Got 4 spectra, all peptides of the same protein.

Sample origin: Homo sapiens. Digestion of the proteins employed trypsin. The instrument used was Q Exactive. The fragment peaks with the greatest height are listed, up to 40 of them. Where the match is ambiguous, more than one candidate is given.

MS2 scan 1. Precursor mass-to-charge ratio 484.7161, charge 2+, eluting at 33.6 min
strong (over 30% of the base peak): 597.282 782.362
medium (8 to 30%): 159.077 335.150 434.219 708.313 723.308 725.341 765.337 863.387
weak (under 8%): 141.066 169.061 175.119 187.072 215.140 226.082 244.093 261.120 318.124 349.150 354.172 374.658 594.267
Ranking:
1. DAGQYVC[+57.0215]R [almost certain, 99%]
Assignments: y1 (175.12); y2 (335.15); y3 (434.22); y4 (597.28); y5 (725.34); y6 (782.36); b2 (187.07); b3 (244.09); y2-NH3 (318.12); y5-NH3 (708.31); y6-NH3 (765.34); b2-H2O (169.06); b3-H2O (226.08); a2 (159.08); int. GQY (349.15)

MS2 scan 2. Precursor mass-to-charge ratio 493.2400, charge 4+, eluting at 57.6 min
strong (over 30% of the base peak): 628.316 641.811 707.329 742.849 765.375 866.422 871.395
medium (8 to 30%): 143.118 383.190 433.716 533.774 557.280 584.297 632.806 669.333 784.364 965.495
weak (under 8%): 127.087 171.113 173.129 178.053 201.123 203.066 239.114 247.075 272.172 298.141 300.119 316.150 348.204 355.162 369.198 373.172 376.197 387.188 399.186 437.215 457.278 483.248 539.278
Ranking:
1. GLSDIAMDTTVTHATSHGR [almost certain, 99%]
Assignments: y3 (369.20); y5 (557.28); y6 (628.32); y7 (765.38); y7^2 (383.19); y8 (866.42); y8^2 (433.72); y9 (965.50); y9^2 (483.25); y10^2 (533.77); y11^2 (584.30); y12^2 (641.81); y14^2 (742.85); b2 (171.11); b4 (373.17); y12-H2O^2 (632.81); b4-H2O (355.16); b6-H2O (539.28); a2 (143.12); int. LS-CO (173.13); int. LS (201.12); int. SD (203.07); int. TH (239.11); int. MD (247.08); int. LSD-H2O (298.14); int. LSD (316.15); int. SDIA (387.19)

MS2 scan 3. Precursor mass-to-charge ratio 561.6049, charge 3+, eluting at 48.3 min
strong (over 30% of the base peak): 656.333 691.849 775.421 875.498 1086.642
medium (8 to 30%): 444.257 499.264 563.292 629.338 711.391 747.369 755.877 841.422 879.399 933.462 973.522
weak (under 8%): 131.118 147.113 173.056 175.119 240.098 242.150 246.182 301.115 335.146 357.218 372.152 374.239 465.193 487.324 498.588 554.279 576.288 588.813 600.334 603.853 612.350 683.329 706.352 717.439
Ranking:
1. [+43.0058]-EQAWQRPDGQPATR [highly likely, 90%]
Assignments: y1 (175.12); y4 (444.26); y6 (629.34); y8 (841.42); y9^2 (499.26); y10^2 (563.29); y11^2 (656.33); y12^2 (691.85); y13^2 (755.88); b1 (173.06); b2 (301.12); b3 (372.15); y13-NH3^2 (747.37)

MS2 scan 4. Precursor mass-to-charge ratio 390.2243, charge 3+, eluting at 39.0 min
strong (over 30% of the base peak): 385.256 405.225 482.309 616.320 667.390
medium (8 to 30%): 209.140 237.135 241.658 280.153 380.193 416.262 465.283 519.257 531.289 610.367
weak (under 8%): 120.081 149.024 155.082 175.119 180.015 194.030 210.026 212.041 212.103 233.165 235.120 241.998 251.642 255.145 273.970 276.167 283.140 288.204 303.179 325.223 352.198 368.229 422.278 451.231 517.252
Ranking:
1. HVPAPGGAPPIR [almost certain, 99%]
Assignments: y1 (175.12); y2 (288.20); y3 (385.26); y4 (482.31); y4^2 (241.66); y6 (610.37); y7 (667.39); b2 (237.14); b4 (405.23); b5^2 (251.64); b6^2 (280.15); b7 (616.32); y3-NH3 (368.23); y4-NH3 (465.28); a2 (209.14); int. PG (155.08); int. PGG (212.10); int. APGG (283.14); int. PAPGG (380.19); int. PAPGGA (451.23)

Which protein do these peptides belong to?
Basement membrane-specific heparan sulfate proteoglycan core protein (HSPG2, P98160).